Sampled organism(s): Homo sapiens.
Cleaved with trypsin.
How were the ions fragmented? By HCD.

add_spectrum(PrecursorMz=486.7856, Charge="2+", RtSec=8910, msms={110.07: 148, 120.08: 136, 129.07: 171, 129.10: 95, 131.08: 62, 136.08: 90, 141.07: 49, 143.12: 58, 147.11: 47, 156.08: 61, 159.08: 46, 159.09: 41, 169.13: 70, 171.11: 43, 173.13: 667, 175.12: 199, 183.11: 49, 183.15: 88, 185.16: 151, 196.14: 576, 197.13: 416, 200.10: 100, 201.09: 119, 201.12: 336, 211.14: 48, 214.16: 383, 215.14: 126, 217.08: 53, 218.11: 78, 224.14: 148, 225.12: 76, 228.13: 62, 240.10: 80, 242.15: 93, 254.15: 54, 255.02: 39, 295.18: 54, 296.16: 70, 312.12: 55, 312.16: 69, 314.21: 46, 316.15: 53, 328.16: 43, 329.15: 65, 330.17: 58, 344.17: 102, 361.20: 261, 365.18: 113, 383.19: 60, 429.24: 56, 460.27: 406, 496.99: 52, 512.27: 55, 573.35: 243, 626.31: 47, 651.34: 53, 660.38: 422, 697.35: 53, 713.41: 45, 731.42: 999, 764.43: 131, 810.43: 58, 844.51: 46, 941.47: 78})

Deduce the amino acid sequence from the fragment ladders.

Since the precursor at m/z 486.7856 has charge 2+, its neutral mass is 971.557 Da.

y series, reading in from the C-terminus, initial value water plus a proton (19.018):
y1 175.12: +156.10 = R
y2 361.20: +186.08 = W
y3 460.27: +99.07 = V
y4 573.35: +113.08 = L/I
y5 660.38: +87.03 = S
y6 731.42: +71.04 = A
y7 844.51: +113.09 = L/I
What is left from the last y ion to MH+: 128.05 = Q

We match the spectrum to QIASLVWR, calculated mass 971.555 Da. These steps cannot tell L from I.

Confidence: very strong, 99%
Identified fragments: 731.42 y6+, 173.13 int SL-CO, 660.38 y5+, 460.27 y3+, 214.16 a2+, 201.12 int SL, 361.20 y2+, 573.35 y4+, 175.12 y1+, 224.14 b2-H2O+, 344.17 y2-NH3+, 242.15 b2+, 225.12 b2-NH3+, 296.16 b3-NH3+, 131.08 int AS-CO, 383.19 b4-NH3+, 295.18 b3-H2O+, 183.11 int SL-H2O, 141.07 int AS-H2O, 159.08 int AS, 844.51 y7+, 713.41 y6-H2O+, 159.09 W immonium